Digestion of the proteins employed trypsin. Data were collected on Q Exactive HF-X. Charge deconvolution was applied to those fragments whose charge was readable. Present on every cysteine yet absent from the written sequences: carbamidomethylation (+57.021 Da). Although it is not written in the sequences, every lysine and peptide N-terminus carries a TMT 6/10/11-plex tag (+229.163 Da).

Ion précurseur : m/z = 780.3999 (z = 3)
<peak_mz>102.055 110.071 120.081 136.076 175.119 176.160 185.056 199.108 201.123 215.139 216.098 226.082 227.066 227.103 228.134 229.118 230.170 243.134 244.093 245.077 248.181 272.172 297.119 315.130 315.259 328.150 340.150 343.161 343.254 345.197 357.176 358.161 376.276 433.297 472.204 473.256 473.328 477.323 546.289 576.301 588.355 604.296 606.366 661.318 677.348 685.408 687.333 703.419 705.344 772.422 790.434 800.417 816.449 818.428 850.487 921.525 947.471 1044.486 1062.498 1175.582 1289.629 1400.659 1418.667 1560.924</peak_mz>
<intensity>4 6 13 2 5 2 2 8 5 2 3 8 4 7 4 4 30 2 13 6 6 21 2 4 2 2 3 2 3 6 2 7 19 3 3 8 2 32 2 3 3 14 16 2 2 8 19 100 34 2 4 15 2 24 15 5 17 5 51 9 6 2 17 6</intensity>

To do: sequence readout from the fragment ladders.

Neutral mass 2338.178 Da (precursor m/z 780.3999, 3+).

Reading the y ions from the C-terminus, with water plus a proton (19.018) as the start:
y1 376.276: +357.258 = K(+229.16)
y2 477.323: +101.047 = T
y3 606.366: +129.043 = E
y4 703.419: +97.053 = P
y5 850.487: +147.068 = F
y6 921.525: +71.038 = A
Delta (MH+ - last y): 1417.66 = a stretch of undetermined residues

The b series is read from the N-terminus and starts from a proton (1.007):
b1 345.197: +344.190 = D with the terminal +229.16
b2 473.256: +128.059 = Q
b3 604.296: +131.040 = M
b4 705.344: +101.048 = T
b5 818.428: +113.084 = L/I
b6 947.471: +129.043 = E
b7 1062.498: +115.027 = D
b8 1175.582: +113.084 = L/I
b9 1289.629: +114.047 = N
b10 1418.667: +129.038 = E

Sequence matched: DQMTIEDLNEAFPETK (theoretical mass 2338.177 Da). Telling L from I takes more than these masses.

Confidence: high
Fragment assignments:
- 102.055: E immonium
- 120.081: F immonium
- 199.108: int PE-CO
- 201.123: int DL-CO
- 215.139: int TI
- 216.098: int NE-CO
- 226.082: int NE-H2O
- 227.066: int ED-H2O
- 227.103: int PE
- 228.134: int LN
- 229.118: int DL
- 230.170: intact tag
- 243.134: int IE
- 244.093: int NE
- 245.077: int ED
- 297.119: int NEA-H2O
- 315.130: int NEA
- 328.150: int PET
- 340.150: int IED-H2O
- 343.161: int DLN
- 345.197: b(1)+
- 357.176: int LNE
- 358.161: int IED
- 376.276: y(1)+
- 472.204: int EDLN
- 473.256: b(2)+
- 477.323: y(2)+
- 576.301: a(3)+
- 588.355: y(3)-H2O+
- 604.296: b(3)+
- 606.366: y(3)+
- 677.348: a(4)+
- 685.408: y(4)-H2O+
- 687.333: b(4)-H2O+
- 703.419: y(4)+
- 705.344: b(4)+
- 790.434: a(5)+
- 800.417: b(5)-H2O+
- 818.428: b(5)+
- 850.487: y(5)+
- 921.525: y(6)+
- 947.471: b(6)+
- 1044.486: b(7)-H2O+
- 1062.498: b(7)+
- 1175.582: b(8)+
- 1289.629: b(9)+
- 1400.659: b(10)-H2O+
- 1418.667: b(10)+